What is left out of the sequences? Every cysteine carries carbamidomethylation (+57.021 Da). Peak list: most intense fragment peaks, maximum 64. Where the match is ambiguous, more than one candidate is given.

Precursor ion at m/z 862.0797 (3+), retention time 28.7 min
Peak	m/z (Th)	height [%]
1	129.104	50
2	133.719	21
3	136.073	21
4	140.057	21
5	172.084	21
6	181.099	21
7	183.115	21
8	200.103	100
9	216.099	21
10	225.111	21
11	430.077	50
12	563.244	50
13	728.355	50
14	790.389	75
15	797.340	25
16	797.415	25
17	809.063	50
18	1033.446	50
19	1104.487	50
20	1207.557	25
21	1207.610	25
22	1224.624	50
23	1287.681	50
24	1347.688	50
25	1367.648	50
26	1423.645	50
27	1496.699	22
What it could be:
- AQINWDPVDQTVLANEQVDSEGR [fairly confident, 90%]
Modified residues: none
Precursor error: -1.1 ppm
Explained intensity: 32%
Order not shown by the fragments: A1-Q2, I3-V12, N15-V18, D19-S20, E21-R23
Ions assigned:
b(2)	200.103
y(5)	563.244
y(9)	1033.446
y(10)	1104.487
b(12)	1367.648
y(3)^2	181.099
y(4)-NH3^2	216.099

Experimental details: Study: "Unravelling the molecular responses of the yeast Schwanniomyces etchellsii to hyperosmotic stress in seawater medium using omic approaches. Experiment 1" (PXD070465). The proteins had been digested by trypsin. Recorded on TripleTOF 6600+.